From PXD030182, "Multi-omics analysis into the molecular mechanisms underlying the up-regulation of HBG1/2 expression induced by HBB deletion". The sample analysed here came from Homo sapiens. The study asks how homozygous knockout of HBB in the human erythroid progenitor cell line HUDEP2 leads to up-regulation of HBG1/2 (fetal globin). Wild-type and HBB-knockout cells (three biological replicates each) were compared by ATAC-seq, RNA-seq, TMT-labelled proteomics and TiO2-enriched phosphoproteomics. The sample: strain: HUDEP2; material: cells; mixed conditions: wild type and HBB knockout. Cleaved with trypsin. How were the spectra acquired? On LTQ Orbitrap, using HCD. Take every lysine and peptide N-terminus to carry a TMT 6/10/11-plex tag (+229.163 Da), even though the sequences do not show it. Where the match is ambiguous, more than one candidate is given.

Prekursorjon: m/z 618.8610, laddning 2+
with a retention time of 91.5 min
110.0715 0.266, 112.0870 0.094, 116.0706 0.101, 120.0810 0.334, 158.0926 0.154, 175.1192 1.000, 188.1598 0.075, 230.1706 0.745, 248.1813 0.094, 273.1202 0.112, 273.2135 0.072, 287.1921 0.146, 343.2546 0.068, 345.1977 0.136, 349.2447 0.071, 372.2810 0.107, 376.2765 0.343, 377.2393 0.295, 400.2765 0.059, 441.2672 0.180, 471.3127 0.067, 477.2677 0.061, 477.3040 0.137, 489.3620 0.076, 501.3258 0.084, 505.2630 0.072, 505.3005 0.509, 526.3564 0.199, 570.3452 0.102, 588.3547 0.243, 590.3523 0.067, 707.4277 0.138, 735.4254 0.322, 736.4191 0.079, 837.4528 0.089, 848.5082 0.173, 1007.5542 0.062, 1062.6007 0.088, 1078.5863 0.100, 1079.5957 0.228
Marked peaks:
ion	m/z
y1	175.1192
y7	837.4528
b1	287.1921
b2	400.2765
b3	501.3258
b4	588.3547
b5	735.4254
b6	848.5082
b8	1062.6007
y1-NH3	158.0926
y2-NH3	273.1202
b4-H2O	570.3452
a2	372.2810
a5	707.4277
R-NH3 immonium	112.0870
F immonium	120.0810
tag ion	230.1706
Best match: GITSFLVDR - 99%
Formula: C53[13C]4H94N13[15N]O16; Monoisotopic mass: 1235.7077 Da; Error: -0.2 ppm; Explained intensity: 54%; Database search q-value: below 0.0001; Protein match: Short/branched chain specific acyl-CoA dehydrogenase, mitochondrial (ACADSB, P45954); Precursor neutral mass: 1235.707 Da; Residues the ladder does not order: V7-D8